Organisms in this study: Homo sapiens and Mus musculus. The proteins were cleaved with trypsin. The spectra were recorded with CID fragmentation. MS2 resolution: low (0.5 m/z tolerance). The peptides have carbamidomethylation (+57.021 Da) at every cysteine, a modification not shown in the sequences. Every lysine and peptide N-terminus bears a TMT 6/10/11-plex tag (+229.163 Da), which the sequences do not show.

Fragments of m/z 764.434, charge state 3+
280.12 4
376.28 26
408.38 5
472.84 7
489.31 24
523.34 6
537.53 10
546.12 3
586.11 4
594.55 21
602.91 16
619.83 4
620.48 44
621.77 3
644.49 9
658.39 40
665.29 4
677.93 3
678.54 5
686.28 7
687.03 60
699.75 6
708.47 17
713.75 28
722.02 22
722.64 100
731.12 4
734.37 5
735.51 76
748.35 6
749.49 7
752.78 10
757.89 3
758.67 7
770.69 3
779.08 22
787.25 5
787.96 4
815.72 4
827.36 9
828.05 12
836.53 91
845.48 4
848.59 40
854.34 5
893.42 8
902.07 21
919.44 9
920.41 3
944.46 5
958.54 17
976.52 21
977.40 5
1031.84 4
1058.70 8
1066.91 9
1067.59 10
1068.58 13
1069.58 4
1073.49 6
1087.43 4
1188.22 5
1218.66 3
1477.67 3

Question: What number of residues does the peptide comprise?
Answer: 14 residues in total.

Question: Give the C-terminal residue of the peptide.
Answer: Lysine, K.

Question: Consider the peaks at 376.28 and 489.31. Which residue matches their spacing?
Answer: Peak-to-peak difference 113.03; matches leucine or isoleucine (L/I), residue mass 113.08.

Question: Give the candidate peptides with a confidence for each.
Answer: KVEEENQGAIDMIK
Estimated confidence: firm

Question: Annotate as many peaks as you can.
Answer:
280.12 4 none
376.28 26 y1
408.38 5 b3^2
472.84 7 b4^2
489.31 24 y2
523.34 6 none
537.53 10 b5^2
546.12 3 none
586.11 4 none
594.55 21 b6^2
602.91 16 none
619.83 4 none
620.48 44 y3
621.77 3 none
644.49 9 none
658.39 40 b7^2 or a2
665.29 4 none
677.93 3 b8-H2O^2
678.54 5 none
686.28 7 none
687.03 60 b8^2
699.75 6 none
708.47 17 none
713.75 28 b9-H2O^2 or b9-NH3^2
722.02 22 none
722.64 100 b9^2
731.12 4 none
734.37 5 none
735.51 76 y4
748.35 6 none
749.49 7 none
752.78 10 none
757.89 3 none
758.67 7 precursor-H2O^3
770.69 3 none
779.08 22 b10^2
787.25 5 none
787.96 4 none
815.72 4 b3
827.36 9 b11-H2O^2
828.05 12 none
836.53 91 b11^2
845.48 4 none
848.59 40 y5
854.34 5 none
893.42 8 none
902.07 21 b12^2
919.44 9 y6
920.41 3 y6 M+1
944.46 5 b4
958.54 17 b13^2
976.52 21 y7
977.40 5 y7 M+1
1031.84 4 none
1058.70 8 none
1066.91 9 none
1067.59 10 none
1068.58 13 none
1069.58 4 none
1073.49 6 b5
1087.43 4 none
1188.22 5 none
1218.66 3 y9
1477.67 3 none